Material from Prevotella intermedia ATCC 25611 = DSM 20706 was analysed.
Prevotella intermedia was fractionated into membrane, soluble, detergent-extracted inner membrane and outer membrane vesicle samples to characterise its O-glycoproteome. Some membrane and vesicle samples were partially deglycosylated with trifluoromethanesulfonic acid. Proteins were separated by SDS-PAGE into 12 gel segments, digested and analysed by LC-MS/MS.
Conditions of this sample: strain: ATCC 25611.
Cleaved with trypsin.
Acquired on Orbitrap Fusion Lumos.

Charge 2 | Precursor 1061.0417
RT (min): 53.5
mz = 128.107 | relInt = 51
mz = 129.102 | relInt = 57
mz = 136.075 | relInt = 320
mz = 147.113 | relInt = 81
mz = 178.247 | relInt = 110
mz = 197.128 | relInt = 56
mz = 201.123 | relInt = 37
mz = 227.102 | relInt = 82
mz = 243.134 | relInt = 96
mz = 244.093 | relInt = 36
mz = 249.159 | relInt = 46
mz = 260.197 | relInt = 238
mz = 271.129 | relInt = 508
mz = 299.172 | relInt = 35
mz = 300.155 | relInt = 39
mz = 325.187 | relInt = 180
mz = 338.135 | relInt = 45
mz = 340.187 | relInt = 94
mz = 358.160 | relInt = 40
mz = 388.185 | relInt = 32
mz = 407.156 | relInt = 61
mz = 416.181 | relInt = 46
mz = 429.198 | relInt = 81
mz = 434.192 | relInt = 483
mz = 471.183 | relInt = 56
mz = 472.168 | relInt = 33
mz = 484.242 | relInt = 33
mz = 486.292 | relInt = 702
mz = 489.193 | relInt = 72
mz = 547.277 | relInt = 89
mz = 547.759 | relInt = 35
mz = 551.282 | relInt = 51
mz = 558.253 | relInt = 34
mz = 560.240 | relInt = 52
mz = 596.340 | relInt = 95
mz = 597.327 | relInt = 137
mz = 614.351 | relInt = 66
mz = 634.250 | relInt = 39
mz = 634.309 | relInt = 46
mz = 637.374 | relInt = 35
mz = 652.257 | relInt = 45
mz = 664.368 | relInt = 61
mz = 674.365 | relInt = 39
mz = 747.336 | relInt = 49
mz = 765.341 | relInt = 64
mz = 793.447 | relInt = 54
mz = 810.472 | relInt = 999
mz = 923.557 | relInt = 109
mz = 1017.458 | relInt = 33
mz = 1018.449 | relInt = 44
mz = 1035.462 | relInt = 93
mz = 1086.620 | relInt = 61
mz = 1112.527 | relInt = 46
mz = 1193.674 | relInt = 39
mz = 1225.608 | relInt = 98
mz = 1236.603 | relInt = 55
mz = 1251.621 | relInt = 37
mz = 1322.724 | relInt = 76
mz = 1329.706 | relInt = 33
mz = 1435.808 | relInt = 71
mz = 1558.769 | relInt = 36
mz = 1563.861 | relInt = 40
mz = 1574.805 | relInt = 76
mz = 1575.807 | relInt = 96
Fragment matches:
147.113 y(1) +K
260.197 y(2) +L
486.292 y(4) +PE
614.351 y(5) +Q
810.472 y(7) +PV
923.557 y(8) +I
1086.620 y(9) +Y
1329.706 y(11) +NE
1574.805 y(14) +SGT
271.129 b(2) +(+42.01)-LD
434.192 b(3) +Y
547.277 b(4) +I
634.309 b(5) +S
1035.462 b(9)
129.102 y(1)-H2O
596.340 y(5)-H2O
597.327 y(5)-NH3
793.447 y(7)-NH3
416.181 b(3)-H2O
1017.458 b(9)-H2O
128.107 a(1)
243.134 a(2)
197.128 int. PV
201.123 int. IS
227.102 int. PE
244.093 int. NE
325.187 int. PVQ
340.187 int. PEL
407.156 int. NEY
551.282 int. PVQPE
664.368 int. PVQPEL
136.075 immonium Y
1575.807 y(14) isotope
Rank 1: (+42.01)-LDYISGTNEYIPVQPELK (prob. 0.85); else something else (prob. 0.15)
Mods: acetylation on the N-terminus
Theoretical neutral mass: 2120.0678 Da
Precursor error: +0.5 ppm
Intensity explained: 77%
Backbone bonds with an ion: 12 of 17
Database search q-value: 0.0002
Measured neutral mass: 2120.069 Da
Residues whose order the peaks leave open: L1-D2, G6-T7, N8-E9, P12-V13, P15-E16